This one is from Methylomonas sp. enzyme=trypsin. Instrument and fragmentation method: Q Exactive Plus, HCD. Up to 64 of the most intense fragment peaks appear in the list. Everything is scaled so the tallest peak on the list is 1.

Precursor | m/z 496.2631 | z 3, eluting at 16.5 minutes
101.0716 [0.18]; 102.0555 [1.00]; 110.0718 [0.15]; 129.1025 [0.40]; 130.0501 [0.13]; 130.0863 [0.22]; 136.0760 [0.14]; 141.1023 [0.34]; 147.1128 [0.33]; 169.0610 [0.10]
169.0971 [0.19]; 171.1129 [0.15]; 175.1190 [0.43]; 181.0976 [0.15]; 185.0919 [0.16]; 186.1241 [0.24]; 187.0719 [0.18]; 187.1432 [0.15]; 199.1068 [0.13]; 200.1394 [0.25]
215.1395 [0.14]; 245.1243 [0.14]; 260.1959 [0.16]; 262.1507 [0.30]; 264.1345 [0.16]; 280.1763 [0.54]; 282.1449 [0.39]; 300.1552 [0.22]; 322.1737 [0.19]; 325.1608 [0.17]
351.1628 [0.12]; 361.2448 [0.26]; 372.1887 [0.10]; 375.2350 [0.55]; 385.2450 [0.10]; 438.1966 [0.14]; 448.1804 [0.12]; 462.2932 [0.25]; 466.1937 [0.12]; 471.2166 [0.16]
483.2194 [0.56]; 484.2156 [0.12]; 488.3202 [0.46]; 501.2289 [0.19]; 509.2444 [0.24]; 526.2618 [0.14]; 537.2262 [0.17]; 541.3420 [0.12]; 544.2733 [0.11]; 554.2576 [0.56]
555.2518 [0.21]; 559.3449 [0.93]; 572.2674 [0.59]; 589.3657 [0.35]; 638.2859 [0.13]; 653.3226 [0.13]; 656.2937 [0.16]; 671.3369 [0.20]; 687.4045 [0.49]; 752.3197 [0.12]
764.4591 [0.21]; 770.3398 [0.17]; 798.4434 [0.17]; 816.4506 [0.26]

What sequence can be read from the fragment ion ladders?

Precursor at m/z 496.2631 and 3+, hence neutral mass 1485.767 Da.

The y-ion series, read from the C-terminus, with a start of 19.018 (water plus a proton):
y1 147.1128: +128.0950 = K
y2 260.1959: +113.0831 = L/I
y3 361.2448: +101.0489 = T
y4 462.2932: +101.0484 = T
y5 559.3449: +97.0517 = P
y? 687.4045: +128.0596 = a gap, perhaps Q, or A + G
y? 816.4506: +129.0461 = E
Whole peptide (MH+) minus the last y ion: 670.32 = an open gap

b ions: N-terminus first, starting mass one proton (1.007):
b1 187.0719: +186.0646 = E with the terminal +57.02
b? 501.2289: +314.1570 = a gap, perhaps K + W, or Q + W
b? 572.2674: +71.0385 = A
b? 671.3369: +99.0695 = V

That gives [Carbamidomethyl]-E(314.1570 Da)AVE(128.0596 Da)PTTLK; these steps do not settle the rest. Leu and Ile weigh the same, so both are written L.

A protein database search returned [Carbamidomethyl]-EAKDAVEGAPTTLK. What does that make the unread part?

AKD accounts for the 314.1570 gap (calc. 314.159).
GA accounts for the 128.0596 gap (calc. 128.059).
The whole peptide comes to 1485.767 Da, against 1485.767 measured.

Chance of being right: 90%
Ions assigned:
| m/z | ion |
|---|---|
| 147.11 | y1 |
| 260.20 | y2 |
| 361.24 | y3 |
| 462.29 | y4 |
| 559.34 | y5 |
| 280.18 | y5 2+ |
| 687.40 | y7 |
| 816.45 | y8 |
| 187.07 | b1 |
| 501.23 | b4 |
| 572.27 | b5 |
| 671.34 | b6 |
| 129.10 | y1-H2O |
| 130.09 | y1-NH3 |
| 798.44 | y8-H2O |
| 185.09 | b3-NH3 2+ |
| 483.22 | b4-H2O |
| 554.26 | b5-H2O |
| 653.32 | b6-H2O |
| 544.27 | a5 |
| 141.10 | int. AP-CO |
| 169.10 | int. AP |
| 171.11 | int. AV |
| 181.10 | int. PT-H2O |
| 187.14 | int. TL-CO |
| 199.11 | int. PT |
| 200.14 | int. AK |
| 215.14 | int. TL |
| 282.14 | int. AVE-H2O |
| 300.16 | int. AVE |
| 102.06 | imm E |